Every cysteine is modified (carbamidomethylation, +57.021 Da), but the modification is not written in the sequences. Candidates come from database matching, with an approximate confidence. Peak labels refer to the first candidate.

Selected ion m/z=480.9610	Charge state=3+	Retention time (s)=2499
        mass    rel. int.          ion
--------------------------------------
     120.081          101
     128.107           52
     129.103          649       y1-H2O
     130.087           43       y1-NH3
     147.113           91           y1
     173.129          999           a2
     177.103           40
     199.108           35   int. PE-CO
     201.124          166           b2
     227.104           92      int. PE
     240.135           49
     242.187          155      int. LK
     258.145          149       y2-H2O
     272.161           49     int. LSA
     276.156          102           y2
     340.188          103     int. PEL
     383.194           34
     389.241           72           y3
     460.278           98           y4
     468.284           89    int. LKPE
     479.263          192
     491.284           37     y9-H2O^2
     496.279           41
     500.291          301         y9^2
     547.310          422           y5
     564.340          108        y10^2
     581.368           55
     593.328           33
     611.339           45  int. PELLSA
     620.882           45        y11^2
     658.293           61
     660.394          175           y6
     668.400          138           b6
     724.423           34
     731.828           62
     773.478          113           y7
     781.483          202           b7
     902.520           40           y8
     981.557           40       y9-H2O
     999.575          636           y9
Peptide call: SILKPELLSAIEK
P(correct): 99%
Modified residues: none
Formula: C66H117N15O20
Calculated mass: 1439.8599 Da
Backbone bonds with an ion: 11 of 12
Organism: Homo sapiens
Observed mass: 1439.861 Da
Order not shown by the fragments: S1-I2

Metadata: Species sampled: Homo sapiens. Precursors were fragmented using HCD.